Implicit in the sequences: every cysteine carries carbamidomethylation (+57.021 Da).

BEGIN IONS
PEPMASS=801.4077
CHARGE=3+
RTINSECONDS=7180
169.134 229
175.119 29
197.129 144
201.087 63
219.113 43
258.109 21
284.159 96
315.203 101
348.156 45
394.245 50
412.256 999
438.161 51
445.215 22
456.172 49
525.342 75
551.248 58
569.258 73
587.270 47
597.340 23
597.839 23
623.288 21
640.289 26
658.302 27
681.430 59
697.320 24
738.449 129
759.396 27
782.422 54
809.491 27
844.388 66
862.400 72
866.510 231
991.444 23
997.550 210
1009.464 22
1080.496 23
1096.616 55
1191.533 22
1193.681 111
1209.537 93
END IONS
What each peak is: PV-CO internal (169.134), PV internal (197.129), AE internal (201.087), FA internal (219.113), b3 (258.109), y3 (315.203), FAE internal (348.156), y4-H2O (394.245), y4 (412.256), b5-H2O (456.172), y5 (525.342), b6-H2O (569.258), b6 (587.270), y13²⁺ (597.340), y13²⁺ iso1 (597.839), b7-H2O (640.289), b7 (658.302), y7 (681.430), b8-H2O (697.320), y8 (738.449), y9 (809.491), b9-H2O (844.388), b9 (862.400), y10 (866.510), b10-H2O (991.444), y11 (997.550), b10 (1009.464), b11 (1080.496), y12 (1096.616), b12-H2O (1191.533), y13 (1193.681), b12 (1209.537)
Best candidate: EGADTIAGFFAEPVMGAGGVIPPAK
Confidence in the match: confident
Runners-up: none close
Mods: none
Precursor error: +1.0 ppm
Intensity explained: 90%
Bonds covered: 16 of 24
Source protein: Aminotransferase (Pden_3984, A1B956)
Position in protein: 212-236
Measured neutral mass: 2401.201 Da

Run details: The sample material stems from Paracoccus denitrificans PD1222. Sample details: strain: PD1222; material: cells; time: mid-exponential phase; extract: SDS lysate, tryptic peptides (SP3). Digestion of the proteins employed trypsin. The mass spectrometer was Q Exactive.